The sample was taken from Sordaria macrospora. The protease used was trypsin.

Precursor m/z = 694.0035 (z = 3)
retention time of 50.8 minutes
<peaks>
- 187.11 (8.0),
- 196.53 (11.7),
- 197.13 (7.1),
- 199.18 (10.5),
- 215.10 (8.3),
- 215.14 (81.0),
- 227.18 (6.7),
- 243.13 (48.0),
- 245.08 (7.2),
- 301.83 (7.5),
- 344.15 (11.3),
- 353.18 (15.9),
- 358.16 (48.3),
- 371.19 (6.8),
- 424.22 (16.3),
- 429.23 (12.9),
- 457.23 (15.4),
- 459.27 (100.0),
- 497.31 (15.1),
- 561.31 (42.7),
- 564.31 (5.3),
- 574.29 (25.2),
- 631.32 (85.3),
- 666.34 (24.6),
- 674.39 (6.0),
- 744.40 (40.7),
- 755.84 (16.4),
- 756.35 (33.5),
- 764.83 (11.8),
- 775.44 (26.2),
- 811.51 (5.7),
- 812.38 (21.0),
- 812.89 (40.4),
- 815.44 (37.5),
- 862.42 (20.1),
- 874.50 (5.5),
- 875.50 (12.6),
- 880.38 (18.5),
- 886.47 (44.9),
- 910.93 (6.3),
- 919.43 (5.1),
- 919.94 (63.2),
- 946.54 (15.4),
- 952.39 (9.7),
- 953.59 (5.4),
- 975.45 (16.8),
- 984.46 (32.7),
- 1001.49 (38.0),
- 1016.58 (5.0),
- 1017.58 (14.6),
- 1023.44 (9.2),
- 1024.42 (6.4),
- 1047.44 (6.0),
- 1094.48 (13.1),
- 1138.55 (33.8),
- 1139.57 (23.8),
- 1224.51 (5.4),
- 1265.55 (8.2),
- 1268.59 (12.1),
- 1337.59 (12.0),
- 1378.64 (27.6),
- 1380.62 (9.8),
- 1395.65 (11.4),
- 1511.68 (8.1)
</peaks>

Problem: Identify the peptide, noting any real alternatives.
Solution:
1. IEDVIDQEHDAALGN[Deamidated]GGLGR (99%)

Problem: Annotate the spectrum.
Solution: 459.27 is y5; 631.32 is y7; 215.14 is a2; 358.16 is b3; 243.13 is b2; 886.47 is y10; 744.40 is y8; 1001.49 is y11; 815.44 is y9; 1138.55 is y12; 984.46 is y11-NH3; 1378.64 is y14-NH3; 574.29 is y6; 812.38 is y16++; 975.45 is y19-NH3++; 755.84 is y15++; 457.23 is b4; 429.23 is a4; 1395.65 is y14; 344.15 is int(EDV); 215.10 is int(DV); 1265.55 is b11; 187.11 is int(DV-CO); 245.08 is int(ED); 371.19 is int(DAAL); 910.93 is y18-NH3++; 919.43 is y18++